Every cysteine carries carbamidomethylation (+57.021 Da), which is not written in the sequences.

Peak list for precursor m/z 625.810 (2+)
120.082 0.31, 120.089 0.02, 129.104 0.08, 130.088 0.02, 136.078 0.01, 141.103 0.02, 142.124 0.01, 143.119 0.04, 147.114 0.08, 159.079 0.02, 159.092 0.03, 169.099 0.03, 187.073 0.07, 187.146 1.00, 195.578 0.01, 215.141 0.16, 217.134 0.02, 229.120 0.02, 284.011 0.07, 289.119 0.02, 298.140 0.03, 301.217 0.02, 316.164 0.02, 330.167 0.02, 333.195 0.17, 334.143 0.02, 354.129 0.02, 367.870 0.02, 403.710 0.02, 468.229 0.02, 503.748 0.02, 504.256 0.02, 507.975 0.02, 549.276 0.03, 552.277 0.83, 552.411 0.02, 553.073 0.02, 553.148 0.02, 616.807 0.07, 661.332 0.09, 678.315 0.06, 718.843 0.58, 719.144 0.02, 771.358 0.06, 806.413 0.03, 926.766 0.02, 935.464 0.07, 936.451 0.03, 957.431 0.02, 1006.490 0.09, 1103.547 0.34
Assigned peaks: y1 (147.114) | y2 (333.195) | y4 (549.276) | y5 (678.315) | y6 (806.413) | y6++ (403.710) | y7 (935.464) | y7++ (468.229) | y8 (1006.490) | y8++ (503.748) | y9 (1103.547) | y9++ (552.277) | b3 (316.164) | y1-H2O (129.104) | y1-NH3 (130.088) | a2 (217.134) | precursor-H2O++ (616.807) | internal PA-CO (141.103) | internal PA (169.099) | internal PAE (298.140) | imm. F (120.082) | imm. W (159.092)
Ranking: {"FPAEKESEWK": "99%"}
Modifications: none | Calculated monoisotopic mass: 1249.5979 Da | Bond coverage: 8 of 9 | Organism: Homo sapiens | Precursor neutral mass: 1249.605 Da

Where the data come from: The analysed material came from Homo sapiens. Fragmented using HCD.